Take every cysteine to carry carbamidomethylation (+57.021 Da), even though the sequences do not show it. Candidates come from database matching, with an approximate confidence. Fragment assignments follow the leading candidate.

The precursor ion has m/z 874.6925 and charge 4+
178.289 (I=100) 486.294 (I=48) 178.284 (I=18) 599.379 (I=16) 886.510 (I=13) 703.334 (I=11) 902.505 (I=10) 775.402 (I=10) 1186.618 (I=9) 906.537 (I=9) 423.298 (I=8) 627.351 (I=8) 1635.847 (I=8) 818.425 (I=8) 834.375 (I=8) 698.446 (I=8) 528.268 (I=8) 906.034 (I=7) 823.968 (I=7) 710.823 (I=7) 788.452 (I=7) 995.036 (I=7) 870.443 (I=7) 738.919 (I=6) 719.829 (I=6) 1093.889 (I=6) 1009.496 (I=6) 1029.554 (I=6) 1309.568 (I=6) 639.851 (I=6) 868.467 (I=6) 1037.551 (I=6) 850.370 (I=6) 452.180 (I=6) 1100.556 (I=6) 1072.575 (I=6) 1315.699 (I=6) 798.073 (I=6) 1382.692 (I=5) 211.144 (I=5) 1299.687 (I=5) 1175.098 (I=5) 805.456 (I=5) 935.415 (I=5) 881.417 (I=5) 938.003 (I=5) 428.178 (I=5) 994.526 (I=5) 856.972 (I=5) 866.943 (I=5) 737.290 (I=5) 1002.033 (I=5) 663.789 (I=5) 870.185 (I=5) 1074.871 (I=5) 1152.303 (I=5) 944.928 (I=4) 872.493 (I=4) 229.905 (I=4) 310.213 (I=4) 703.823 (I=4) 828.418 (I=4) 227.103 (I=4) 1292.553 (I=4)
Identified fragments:
int(PLV) 310.213
int(PLVL) 423.298
y4 486.294
y5 599.379
y6 698.446
b6 703.334
b7 850.370
p-H2O++++ 870.185
p-NH3++++ 870.443
y8 886.510
y19++ 1029.554
y10 1072.575
y11 1186.618
Peptide: ITDEMLM[+15.9949]SASETLAQYSPLVLNGEGMVLPELK (leaning); else ITDEM[+15.9949]LMSASETLAQYSPLVLNGEGMVLPELK (doubtful)
Too few site-determining ions to place the modification firmly.
From protein: NAD-dependent malic enzyme (maeA, P26616)

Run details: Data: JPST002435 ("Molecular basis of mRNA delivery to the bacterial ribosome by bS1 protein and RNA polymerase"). Sample source (organism): Escherichia coli. Experimental condition: fraction: peptide SEC fraction 5. Protein digestion was performed with trypsin. Which instrument and fragmentation? Orbitrap Fusion Lumos and HCD.